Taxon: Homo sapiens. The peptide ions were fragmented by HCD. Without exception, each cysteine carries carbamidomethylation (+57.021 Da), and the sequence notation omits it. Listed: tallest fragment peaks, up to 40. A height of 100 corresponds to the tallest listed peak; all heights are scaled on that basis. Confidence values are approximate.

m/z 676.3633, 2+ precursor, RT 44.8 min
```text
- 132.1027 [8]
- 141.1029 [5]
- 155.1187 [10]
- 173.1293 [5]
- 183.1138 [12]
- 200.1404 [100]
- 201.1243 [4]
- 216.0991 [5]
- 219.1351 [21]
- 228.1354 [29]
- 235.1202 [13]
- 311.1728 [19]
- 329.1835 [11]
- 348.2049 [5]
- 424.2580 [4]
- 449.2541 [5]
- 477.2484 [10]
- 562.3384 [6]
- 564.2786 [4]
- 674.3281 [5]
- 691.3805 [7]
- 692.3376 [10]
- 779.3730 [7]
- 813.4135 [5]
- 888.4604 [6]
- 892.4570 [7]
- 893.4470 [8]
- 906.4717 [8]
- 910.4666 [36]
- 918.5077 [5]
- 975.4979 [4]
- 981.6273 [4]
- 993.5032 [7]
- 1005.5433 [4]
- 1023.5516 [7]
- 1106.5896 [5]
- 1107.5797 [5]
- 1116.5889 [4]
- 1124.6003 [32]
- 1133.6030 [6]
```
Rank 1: NITLPHLESQSL, confident, 99%
PTMs: none | Formula: C59H98N16O20 | Explained intensity: 80% | Bonds covered: 8 of 11 | Protein match: m7GpppX diphosphatase (DCPS, Q96C86) | Precursor neutral mass: 1350.712 Da | Stretches of unproven order: N1-I2, H6-E8
Peak annotations: 132.10 y1; 219.14 y2; 813.41 y7; 910.47 y8; 1023.55 y9; 1124.60 y10; 228.14 b2; 329.18 b3; 918.51 b8; 1005.54 b9; 1133.60 b10; 201.12 y2-H2O; 892.46 y8-H2O; 893.45 y8-NH3; 1106.59 y10-H2O; 1107.58 y10-NH3; 311.17 b3-H2O; 424.26 b4-H2O; 200.14 a2; 216.10 internal-SQ; 235.12 internal-PH; 348.20 internal-LPH; 449.25 internal-TLPH; 477.25 internal-PHLE; 564.28 internal-PHLES; 692.34 internal-PHLESQ